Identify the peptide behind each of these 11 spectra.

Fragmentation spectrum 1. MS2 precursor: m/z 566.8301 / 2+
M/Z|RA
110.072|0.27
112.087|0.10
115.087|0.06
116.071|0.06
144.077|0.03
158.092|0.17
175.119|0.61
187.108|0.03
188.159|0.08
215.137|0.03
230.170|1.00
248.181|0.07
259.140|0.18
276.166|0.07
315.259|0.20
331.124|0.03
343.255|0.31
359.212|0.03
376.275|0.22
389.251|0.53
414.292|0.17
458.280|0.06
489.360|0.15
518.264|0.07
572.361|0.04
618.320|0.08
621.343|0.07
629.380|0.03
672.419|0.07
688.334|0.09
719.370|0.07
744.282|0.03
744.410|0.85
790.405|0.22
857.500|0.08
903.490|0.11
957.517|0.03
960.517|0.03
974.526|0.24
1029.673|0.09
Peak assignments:
  175.119 y1 +R
  276.166 y2 +T
  389.251 y3 +I
  618.320 y6 +GGD
  719.370 y7 +T
  790.405 y8 +A
  343.255 b1 +(+229.16)-L
  414.292 b2 +A
  572.361 b4 +TG
  629.380 b5 +G
  744.410 b6 +D
  857.500 b7 +I
  158.092 y1-NH3
  259.140 y2-NH3
  315.259 a1
  215.137 int(IT)
  331.124 int(TGGD)
  112.087 imm(R-NH3)
  230.170 whole tag
Possible identities:
1. (+229.16)-LATGGDITR, probability 99%

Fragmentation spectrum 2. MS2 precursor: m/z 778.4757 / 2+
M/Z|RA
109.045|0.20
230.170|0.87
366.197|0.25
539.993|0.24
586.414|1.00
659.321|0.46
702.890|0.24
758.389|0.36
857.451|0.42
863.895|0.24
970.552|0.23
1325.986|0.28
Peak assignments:
  586.414 y3 +PLK(+229.16)
  659.321 b4
  758.389 b5 +V
  857.451 b6 +V
  970.552 b7 +I
  230.170 whole tag
Possible identities:
1. (+229.16)-AENDVVIPLK(+229.16), probability 85%

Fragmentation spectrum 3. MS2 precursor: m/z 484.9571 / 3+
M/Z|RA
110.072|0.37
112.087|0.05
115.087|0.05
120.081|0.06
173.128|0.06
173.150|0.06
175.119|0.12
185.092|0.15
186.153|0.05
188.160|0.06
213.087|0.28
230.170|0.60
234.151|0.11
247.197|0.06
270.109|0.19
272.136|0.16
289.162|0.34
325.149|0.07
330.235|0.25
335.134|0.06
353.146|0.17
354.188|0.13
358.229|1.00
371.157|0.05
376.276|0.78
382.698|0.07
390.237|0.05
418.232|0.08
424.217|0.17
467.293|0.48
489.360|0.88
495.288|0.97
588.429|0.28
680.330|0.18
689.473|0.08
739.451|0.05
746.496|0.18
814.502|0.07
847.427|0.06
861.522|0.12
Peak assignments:
  376.276 y1 +K(+229.16)
  489.360 y2 +L
  588.429 y3 +V
  689.473 y4 +T
  746.496 y5 +G
  861.522 y6 +D
  358.229 b1 +(+229.16)-Q
  495.288 b2 +H
  354.188 b4++ +PD
  382.698 b5++ +G
  847.427 b6-H2O
  424.217 b6-H2O++
  330.235 a1
  467.293 a2
  185.092 int(PD-CO)
  213.087 int(PD)
  270.109 int(PDG)
  371.157 int(PDGT)
  110.072 imm(H)
  230.170 whole tag
Possible identities:
1. (+229.16)-QHPDGTVLK(+229.16), probability 99%

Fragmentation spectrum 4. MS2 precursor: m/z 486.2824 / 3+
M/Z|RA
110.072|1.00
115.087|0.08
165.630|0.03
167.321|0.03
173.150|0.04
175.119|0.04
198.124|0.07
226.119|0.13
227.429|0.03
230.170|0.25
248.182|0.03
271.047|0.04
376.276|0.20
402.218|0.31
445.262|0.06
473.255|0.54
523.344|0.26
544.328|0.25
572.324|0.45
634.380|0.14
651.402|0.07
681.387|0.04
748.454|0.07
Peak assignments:
  376.276 y1 +K(+229.16)
  523.344 y2 +F
  651.402 y3 +Q
  748.454 y4 +P
  402.218 b2 +(+229.16)-GD
  473.255 b3 +A
  572.324 b4 +V
  634.380 y3-NH3
  445.262 a3
  544.328 a4
  198.124 int(PQ-CO)
  226.119 int(PQ)
  110.072 imm(H)
  230.170 whole tag
Possible identities:
1. (+229.16)-GDAVHPQFK(+229.16), probability 99%

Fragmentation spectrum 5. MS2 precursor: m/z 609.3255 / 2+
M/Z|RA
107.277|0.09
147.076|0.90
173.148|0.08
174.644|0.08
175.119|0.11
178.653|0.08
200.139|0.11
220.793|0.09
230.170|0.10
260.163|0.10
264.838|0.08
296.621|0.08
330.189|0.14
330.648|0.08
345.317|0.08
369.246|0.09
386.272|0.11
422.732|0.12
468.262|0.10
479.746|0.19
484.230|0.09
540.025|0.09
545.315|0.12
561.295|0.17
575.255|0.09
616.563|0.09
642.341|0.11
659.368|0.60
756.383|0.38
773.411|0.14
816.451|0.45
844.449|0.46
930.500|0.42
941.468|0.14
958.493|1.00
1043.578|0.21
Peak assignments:
  147.076 y1 +Q
  260.163 y2 +I
  386.272 b1 +(+229.16)-R
  659.368 b4 +ASD
  773.411 b6 +GG
  844.449 b7 +A
  422.732 b7++
  958.493 b8 +N
  479.746 b8++
  642.341 b4-NH3
  756.383 b6-NH3
  941.468 b8-NH3
  816.451 a7
  930.500 a8
  230.170 whole tag
Possible identities:
1. (+229.16)-RASDGGANIQ, probability 99%

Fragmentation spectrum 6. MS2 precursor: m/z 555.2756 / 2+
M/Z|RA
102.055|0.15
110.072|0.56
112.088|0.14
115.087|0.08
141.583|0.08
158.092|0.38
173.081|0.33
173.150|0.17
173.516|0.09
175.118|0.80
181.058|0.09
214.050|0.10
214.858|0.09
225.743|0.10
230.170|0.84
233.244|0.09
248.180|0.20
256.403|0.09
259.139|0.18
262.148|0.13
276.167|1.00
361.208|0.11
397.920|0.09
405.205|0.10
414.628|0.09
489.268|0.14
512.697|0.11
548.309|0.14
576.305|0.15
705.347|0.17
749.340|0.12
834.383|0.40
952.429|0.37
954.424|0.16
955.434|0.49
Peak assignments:
  175.118 y1 +R
  276.167 y2 +T
  405.205 y3 +E
  749.340 y6 +QSE
  361.208 b1 +(+229.16)-M
  489.268 b2 +Q
  576.305 b3 +S
  705.347 b4 +E
  834.383 b5 +E
  158.092 y1-NH3
  259.139 y2-NH3
  548.309 a3
  102.055 imm(E)
  112.088 imm(R-NH3)
  230.170 whole tag
Possible identities:
1. (+229.16)-MQSEETR, probability 99%

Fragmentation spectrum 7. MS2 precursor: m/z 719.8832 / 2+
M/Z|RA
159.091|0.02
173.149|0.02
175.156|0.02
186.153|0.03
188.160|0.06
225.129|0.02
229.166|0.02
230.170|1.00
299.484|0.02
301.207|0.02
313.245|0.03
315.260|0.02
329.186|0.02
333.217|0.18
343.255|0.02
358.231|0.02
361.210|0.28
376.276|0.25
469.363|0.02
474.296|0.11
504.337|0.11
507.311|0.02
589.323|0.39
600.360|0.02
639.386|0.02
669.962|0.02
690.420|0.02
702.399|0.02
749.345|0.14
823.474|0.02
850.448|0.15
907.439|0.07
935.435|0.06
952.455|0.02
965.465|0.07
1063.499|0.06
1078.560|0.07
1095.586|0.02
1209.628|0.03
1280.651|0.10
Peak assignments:
  376.276 y1 +K(+229.16)
  504.337 y2 +Q
  690.420 y3 +W
  850.448 y4 +C(+57.02)
  965.465 y5 +D
  1078.560 y6 +L
  361.210 b1 +(+229.16)-M
  474.296 b2 +L
  589.323 b3 +D
  749.345 b4 +C(+57.02)
  935.435 b5 +W
  1063.499 b6 +Q
  333.217 a1
  907.439 a5
  159.091 imm(W)
  230.170 whole tag
Possible identities:
1. (+229.16)-MLDC(+57.02)WQK(+229.16), probability 99%

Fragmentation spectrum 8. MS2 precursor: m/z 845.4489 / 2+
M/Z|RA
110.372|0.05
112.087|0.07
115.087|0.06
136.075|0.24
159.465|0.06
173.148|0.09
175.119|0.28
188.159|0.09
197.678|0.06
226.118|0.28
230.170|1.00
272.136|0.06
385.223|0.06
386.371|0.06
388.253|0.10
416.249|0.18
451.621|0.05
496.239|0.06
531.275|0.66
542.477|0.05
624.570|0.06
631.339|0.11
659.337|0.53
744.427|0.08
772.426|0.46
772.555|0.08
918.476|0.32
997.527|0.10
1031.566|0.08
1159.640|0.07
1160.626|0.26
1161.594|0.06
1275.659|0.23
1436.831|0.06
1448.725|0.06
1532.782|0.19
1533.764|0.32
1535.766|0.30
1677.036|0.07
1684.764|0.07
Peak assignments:
  175.119 y1 +R
  918.476 y7
  1031.566 y8 +L
  1159.640 y9 +Q
  416.249 b1 +(+229.16)-W
  531.275 b2 +D
  659.337 b3 +Q
  772.426 b4 +L
  997.527 b6 +PQ
  272.136 y2-NH3
  385.223 y3-NH3
  388.253 a1
  631.339 a3
  744.427 a4
  226.118 int(PQ)
  112.087 imm(R-NH3)
  136.075 imm(Y)
  230.170 whole tag
Possible identities:
1. (+229.16)-WDQLPQYQLNR, probability 99%

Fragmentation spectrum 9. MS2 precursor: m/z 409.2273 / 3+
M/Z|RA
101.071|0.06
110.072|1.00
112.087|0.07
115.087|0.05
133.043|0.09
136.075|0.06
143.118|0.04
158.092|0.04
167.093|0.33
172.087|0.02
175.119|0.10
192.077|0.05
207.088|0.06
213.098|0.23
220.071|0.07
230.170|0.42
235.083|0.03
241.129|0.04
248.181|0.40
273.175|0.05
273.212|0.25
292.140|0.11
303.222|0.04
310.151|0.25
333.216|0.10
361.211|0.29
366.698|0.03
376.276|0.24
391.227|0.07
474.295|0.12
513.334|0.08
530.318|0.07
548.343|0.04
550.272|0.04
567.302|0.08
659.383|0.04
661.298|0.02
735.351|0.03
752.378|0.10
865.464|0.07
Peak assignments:
  213.098 y1 +H(+57.02)
  310.151 y2 +P
  567.302 y4 +TR
  752.378 y6 +GQ
  865.464 y7 +L
  361.211 b1 +(+229.16)-M
  474.295 b2 +L
  292.140 y2-H2O
  550.272 y4-NH3
  735.351 y6-NH3
  333.216 a1
  101.071 imm(Q)
  110.072 imm(H)
  112.087 imm(R-NH3)
  230.170 whole tag
Possible identities:
1. (+229.16)-MLGQTRPH(+57.02), probability 90%

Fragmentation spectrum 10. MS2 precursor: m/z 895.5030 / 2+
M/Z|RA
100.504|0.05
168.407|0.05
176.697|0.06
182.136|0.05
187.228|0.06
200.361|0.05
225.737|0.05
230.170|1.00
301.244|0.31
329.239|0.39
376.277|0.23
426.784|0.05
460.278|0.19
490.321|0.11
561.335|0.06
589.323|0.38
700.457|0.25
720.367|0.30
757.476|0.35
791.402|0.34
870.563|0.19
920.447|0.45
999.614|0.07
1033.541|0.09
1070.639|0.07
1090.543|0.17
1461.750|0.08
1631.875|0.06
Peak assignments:
  376.277 y1 +K(+229.16)
  490.321 y2 +N
  700.457 y4 +PL
  757.476 y5 +G
  870.563 y6 +L
  999.614 y7 +E
  1070.639 y8 +A
  1461.750 y11 +MEM
  329.239 b1 +(+229.16)-V
  460.278 b2 +M
  589.323 b3 +E
  720.367 b4 +M
  791.402 b5 +A
  920.447 b6 +E
  1033.541 b7 +L
  1090.543 b8 +G
  301.244 a1
  561.335 a3
  230.170 whole tag
Possible identities:
1. (+229.16)-VMEMAELGPLNK(+229.16), probability 99%

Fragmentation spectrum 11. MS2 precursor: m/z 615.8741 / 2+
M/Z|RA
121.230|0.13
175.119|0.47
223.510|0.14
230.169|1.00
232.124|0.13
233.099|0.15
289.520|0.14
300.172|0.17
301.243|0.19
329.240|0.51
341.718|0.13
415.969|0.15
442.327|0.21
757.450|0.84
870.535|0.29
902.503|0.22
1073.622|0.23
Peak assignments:
  175.119 y1 +R
  902.503 y7
  329.240 b1 +(+229.16)-V
  442.327 b2 +L
  757.450 b4 +WE
  870.535 b5 +L
  301.243 a1
  300.172 int(LW)
  230.169 whole tag
Possible identities:
1. (+229.16)-VLWELVSR, probability 99%

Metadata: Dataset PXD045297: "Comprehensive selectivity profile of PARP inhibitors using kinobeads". Organism of origin: Homo sapiens. Digestion was done with trypsin.